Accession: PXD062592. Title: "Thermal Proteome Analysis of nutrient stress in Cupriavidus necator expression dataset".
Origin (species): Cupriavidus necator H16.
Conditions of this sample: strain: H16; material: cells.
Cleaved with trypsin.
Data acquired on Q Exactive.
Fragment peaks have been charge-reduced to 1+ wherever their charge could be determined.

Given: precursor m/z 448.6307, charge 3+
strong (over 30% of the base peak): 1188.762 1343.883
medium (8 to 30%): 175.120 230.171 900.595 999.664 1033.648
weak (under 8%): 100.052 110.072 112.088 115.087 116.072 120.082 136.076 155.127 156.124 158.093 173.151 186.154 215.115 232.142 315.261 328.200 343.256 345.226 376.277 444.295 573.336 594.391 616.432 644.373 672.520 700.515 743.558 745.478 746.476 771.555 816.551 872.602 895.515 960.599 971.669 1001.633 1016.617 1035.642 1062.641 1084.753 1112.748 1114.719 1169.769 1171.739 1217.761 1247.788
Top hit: [TMT6plex]-LK[TMT6plex]AEVLGR
Reliability: high
Mods: a TMT 6/10/11-plex tag on the N-terminus and a TMT 6/10/11-plex tag on K2
Molecular formula: C55[13C]8H112N14[15N]2O15
Calculated monoisotopic mass: 1342.8702 Da
Intensity explained: 61%
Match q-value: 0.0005
Protein: Probable cytosol aminopeptidase (pepA, Q0K7F5)
Protein positions: 233-240
Observed mass: 1342.870 Da
What each peak is: immonium R-NH3 at 112.088; y(1)-NH3 at 158.093; y(1) at 175.120; y(2)-NH3 at 215.115; intact tag at 230.171; y(2) at 232.142; a(1) at 315.261; y(3)-NH3 at 328.200; b(1) at 343.256; y(3) at 345.226; y(4) at 444.295; y(5) at 573.336; y(6) at 644.373; a(2) at 672.520; b(2) at 700.515; a(3) at 743.558; b(3) at 771.555; a(4) at 872.602; b(4) at 900.595; a(5) at 971.669; b(5) at 999.664; y(7) at 1001.633; a(6) at 1084.753; b(6) at 1112.748; b(7) at 1169.769; p at 1343.883